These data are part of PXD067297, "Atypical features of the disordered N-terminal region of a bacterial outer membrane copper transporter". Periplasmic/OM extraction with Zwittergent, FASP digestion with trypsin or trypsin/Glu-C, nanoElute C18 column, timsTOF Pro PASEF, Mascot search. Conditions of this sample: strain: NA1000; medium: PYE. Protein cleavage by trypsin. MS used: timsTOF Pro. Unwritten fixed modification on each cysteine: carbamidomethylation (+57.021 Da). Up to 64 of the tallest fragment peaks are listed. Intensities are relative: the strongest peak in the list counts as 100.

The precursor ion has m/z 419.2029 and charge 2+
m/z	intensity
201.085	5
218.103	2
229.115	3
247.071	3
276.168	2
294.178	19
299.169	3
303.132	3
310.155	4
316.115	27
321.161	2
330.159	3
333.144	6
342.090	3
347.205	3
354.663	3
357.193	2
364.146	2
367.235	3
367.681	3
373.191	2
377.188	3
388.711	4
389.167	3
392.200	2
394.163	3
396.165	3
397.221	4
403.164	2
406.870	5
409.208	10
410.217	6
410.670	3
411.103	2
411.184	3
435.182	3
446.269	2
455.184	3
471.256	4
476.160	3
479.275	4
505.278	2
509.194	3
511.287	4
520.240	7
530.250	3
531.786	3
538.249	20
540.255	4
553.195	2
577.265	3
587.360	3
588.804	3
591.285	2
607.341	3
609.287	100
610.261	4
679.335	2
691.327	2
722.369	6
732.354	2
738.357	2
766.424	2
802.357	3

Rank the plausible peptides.
DLAEDFK
How sure: secure, 99%
Close rivals: none

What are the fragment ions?
y2+ (294.178), y3+ (409.208), y4+ (538.249), y5+ (609.287), y6+ (722.369), b2+ (229.115), y2-H2O+ (276.168), y4-H2O+ (520.240), b4-H2O+ (411.184), internal-AE (201.085), internal-AED (316.115)

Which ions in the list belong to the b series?
b2.

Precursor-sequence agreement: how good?
The theoretical m/z is 419.2031, which gives an error of -0.4 ppm.

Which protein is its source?
GntR-family transcriptional regulator (CCNA_01037, A0A0H3C702), residues 39 to 45.

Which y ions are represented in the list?
y2, y3, y4, y5 and y6.